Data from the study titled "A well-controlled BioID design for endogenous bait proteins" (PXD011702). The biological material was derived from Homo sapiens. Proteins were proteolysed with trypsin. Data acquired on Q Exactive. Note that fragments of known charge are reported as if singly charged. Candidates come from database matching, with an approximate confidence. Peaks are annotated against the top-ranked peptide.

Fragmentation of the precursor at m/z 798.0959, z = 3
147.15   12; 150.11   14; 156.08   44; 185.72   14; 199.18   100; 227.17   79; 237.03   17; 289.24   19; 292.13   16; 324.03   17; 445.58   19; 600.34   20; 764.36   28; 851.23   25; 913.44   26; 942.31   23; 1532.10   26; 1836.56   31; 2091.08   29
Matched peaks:
a2 199.18
b2 227.17
y1 156.08
y12++ 764.36
b11-H2O++ 600.34
Best candidate: LLLIDSPLHNTFLELWTMVH
Estimated confidence: 0.60
Measured neutral mass: 2391.266 Da